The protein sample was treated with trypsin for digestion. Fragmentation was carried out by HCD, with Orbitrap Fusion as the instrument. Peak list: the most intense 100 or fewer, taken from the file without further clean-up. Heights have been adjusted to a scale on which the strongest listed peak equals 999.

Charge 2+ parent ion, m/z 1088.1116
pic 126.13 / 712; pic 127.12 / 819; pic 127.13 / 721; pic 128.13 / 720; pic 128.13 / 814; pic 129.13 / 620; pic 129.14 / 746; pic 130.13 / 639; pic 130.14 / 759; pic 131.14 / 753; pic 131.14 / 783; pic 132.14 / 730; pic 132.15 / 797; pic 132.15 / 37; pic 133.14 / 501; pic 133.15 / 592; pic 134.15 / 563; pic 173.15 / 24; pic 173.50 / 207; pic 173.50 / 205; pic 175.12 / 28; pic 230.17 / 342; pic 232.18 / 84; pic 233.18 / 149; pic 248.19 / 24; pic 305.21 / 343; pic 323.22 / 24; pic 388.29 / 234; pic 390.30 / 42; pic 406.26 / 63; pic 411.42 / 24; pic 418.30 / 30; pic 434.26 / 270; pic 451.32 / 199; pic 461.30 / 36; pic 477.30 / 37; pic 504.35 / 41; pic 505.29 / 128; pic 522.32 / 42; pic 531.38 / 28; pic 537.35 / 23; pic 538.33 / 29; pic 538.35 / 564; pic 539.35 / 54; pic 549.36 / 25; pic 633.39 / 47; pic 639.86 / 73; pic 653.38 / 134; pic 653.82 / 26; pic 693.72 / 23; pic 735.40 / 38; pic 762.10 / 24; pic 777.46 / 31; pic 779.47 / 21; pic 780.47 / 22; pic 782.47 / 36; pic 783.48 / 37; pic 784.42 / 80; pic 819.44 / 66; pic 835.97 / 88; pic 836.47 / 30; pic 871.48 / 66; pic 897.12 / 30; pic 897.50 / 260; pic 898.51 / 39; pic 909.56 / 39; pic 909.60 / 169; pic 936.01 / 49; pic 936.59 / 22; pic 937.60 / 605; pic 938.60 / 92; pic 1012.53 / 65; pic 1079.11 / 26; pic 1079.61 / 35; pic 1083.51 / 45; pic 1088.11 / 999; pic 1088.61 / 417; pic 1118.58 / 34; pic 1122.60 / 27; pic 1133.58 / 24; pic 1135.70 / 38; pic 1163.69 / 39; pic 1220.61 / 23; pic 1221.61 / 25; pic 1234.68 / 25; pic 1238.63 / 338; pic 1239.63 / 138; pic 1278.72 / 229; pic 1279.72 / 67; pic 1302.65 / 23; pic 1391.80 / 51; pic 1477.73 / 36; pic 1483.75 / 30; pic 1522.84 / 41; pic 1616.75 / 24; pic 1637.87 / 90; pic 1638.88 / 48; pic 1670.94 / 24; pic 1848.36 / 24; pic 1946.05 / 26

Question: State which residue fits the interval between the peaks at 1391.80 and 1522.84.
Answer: Spacing 131.04 -> methionine (M), residue mass 131.04.

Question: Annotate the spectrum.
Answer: y1 +K(tmtpro) (451.32) | y2 +S (538.35) | y3 +D (653.38) | y4 +M (784.42) | y5 +L (897.50) | y6 +D (1012.53) | y8 +PE (1238.63) | y9++ +K(tmtpro) (835.97) | y10++ +A (871.48) | b1 +(tmtpro)-E (434.26) | b2 +A (505.29) | b3 +K(tmtpro) (937.60) | b5 +PE (1163.69) | b6 +D (1278.72) | b6++ (639.86) | b7 +L (1391.80) | b8 +M (1522.84) | b9 +D (1637.87) | b9++ (819.44) | y8-H2O (1220.61) | y8-NH3 (1221.61) | a1 (406.26) | a2 (477.30) | a3 (909.60) | a5 (1135.70) | precursor-H2O++ (1079.11) | precursor++ (1088.11) | internal AK(tmtpro) (504.35) | tag ion (305.21) | reporter ion (126.13) | reporter ion (127.12) | reporter ion (127.13) | reporter ion (128.13) | reporter ion (128.13) | reporter ion (129.13) | reporter ion (129.14) | reporter ion (130.13) | reporter ion (130.14) | reporter ion (131.14) | reporter ion (131.14) | reporter ion (132.14) | reporter ion (132.15) | reporter ion (132.15) | reporter ion (133.14) | reporter ion (133.15) | reporter ion (134.15) | y2 isotope (539.35) | y9++ isotope (836.47) | y5 isotope (898.51) | b3 isotope (938.60) | precursor-H2O++ isotope (1079.61) | precursor++ isotope (1088.61) | y8 isotope (1239.63) | b6 isotope (1279.72) | b9 isotope (1638.88)

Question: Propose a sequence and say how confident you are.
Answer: (tmtpro)-EAK(tmtpro)PEDLMDSK(tmtpro)
Conf.: secure
Next best: n/a